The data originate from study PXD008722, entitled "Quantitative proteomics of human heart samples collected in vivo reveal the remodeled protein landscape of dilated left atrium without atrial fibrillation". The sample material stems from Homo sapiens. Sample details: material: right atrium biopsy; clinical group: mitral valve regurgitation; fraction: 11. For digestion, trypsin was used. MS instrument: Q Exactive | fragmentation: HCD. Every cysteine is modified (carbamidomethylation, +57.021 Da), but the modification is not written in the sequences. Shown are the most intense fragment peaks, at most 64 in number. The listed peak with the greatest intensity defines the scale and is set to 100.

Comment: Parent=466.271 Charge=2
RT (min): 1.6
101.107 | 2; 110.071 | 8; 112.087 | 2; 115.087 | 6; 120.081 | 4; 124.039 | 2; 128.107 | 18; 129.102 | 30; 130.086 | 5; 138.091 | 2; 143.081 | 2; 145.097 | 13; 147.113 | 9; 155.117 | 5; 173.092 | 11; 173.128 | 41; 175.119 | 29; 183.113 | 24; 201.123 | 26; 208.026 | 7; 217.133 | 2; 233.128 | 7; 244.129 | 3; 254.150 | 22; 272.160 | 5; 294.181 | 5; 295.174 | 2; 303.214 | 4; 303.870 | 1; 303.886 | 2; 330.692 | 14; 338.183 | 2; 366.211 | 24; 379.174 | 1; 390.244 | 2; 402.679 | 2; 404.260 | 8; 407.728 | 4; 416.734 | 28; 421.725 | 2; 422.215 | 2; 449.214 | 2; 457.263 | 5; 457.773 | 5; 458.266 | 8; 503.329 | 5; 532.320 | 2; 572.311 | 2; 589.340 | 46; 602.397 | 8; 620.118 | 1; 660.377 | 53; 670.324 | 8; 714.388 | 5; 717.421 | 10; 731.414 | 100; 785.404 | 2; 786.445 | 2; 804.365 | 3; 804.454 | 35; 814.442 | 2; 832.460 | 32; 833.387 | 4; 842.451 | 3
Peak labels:
y1 +R	175.119
y2 +K	303.214
y3 +T	404.260
y4 +Q	532.320
y5 +G	589.340
y5(2+)	295.174
y6 +A	660.377
y6(2+)	330.692
y7 +A	731.414
y7(2+)	366.211
y8 +T	832.460
y8(2+)	416.734
b2 +VT	201.123
b3 +A	272.160
y5-NH3	572.311
y7-NH3	714.388
y8-H2O(2+)	407.728
b2-H2O	183.113
b3-H2O	254.150
a2	173.128
precursor-H2O(2+)	457.263
internal AA-CO	115.087
internal AA	143.081
internal TA-CO	145.097
internal TA	173.092
internal TAA	244.129
immonium K	101.107
immonium R-NH3	112.087
Sequence: VTAAGQTKR
Probability correct: 0.99
Chemical formula: C38H70N14O13 | Explained intensity: 71% | Bond coverage: 8 of 8 | Protein match: Dysferlin (DYSF, O75923) | Protein positions: 243-251
Apparently also in the isolation window: KSDVISKR, 2+, precursor 466.78. Ions: y3 390.244, y4 503.329, y5 602.397, y6 717.421, y7 804.454